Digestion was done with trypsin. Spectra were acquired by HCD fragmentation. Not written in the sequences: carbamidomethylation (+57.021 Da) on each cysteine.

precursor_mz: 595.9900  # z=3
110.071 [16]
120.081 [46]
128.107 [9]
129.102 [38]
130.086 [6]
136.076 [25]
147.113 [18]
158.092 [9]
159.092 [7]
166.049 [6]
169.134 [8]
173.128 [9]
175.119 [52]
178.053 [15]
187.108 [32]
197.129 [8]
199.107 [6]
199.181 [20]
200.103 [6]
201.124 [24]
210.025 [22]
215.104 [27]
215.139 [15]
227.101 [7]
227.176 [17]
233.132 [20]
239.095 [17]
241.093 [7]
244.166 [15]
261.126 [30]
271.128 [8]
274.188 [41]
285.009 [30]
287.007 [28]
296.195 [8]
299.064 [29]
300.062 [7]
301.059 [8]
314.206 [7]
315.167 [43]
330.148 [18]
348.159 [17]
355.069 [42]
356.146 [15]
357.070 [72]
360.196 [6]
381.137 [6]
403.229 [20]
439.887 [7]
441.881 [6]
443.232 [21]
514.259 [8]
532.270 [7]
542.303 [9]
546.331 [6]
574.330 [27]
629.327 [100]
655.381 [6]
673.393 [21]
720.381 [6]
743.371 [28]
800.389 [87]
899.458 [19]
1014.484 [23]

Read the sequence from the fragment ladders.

Converting the precursor at m/z 595.9900 (3+) to neutral mass gives 1784.948 Da.

y-ion series, C-terminus onward, starting at 19.018 (water plus a proton):
y1 175.119: +156.101 = R
y2 274.188: +99.069 = V
y3 403.229: +129.041 = E
y4 532.270: +129.041 = E
y5 629.327: +97.057 = P
y6 743.371: +114.044 = N
y7 800.389: +57.018 = G
y8 899.458: +99.069 = V
y9 1014.484: +115.026 = D
From the last y ion to the whole peptide (MH+): 771.47 = a gap of unknown composition

For the b series, read from the N-terminus and start from a proton (1.007):
b2 261.126: +260.119 = a mass that would fit L/I + M(+15.99), or P + Y
b3 348.159: +87.033 = S
b5 574.330: +226.171 = a gap consistent with L/I + L/I
b6 673.393: +99.063 = V

Joining the ladders at b 673.393 and y 1014.484: 99.09 = V

Together the steps give <gap 260.119>S<gap 226.171>VVDVGNPEEVR, with each open stretch written as its mass.

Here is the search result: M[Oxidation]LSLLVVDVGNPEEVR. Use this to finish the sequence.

Gap 260.119 -> M[Oxidation]L (260.119)
Gap 226.171 -> LL (226.168)
The whole peptide comes to 1784.934 Da, against 1784.948 measured.

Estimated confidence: high, 90%
Assignments: {"158.09": "y_1-NH3", "173.13": "internal LS-CO", "175.12": "y_1", "187.11": "internal VD-CO", "197.13": "b_2-CH4SO", "199.11": "internal PE-CO", "199.18": "internal LL-CO", "201.12": "internal LS", "215.10": "internal VD", "227.10": "internal PE", "227.18": "internal LL", "233.13": "a_2", "261.13": "b_2", "274.19": "y_2", "296.20": "internal LSL-H2O", "314.21": "internal LSL", "315.17": "y_5^2", "330.15": "b_3-H2O", "348.16": "b_3", "356.15": "internal PEE", "403.23": "y_3", "443.23": "b_4-H2O", "514.26": "y_4-H2O", "532.27": "y_4", "546.33": "a_5", "574.33": "b_5", "629.33": "y_5", "655.38": "b_6-H2O", "673.39": "b_6", "743.37": "y_6", "800.39": "y_7", "899.46": "y_8", "1014.48": "y_9"}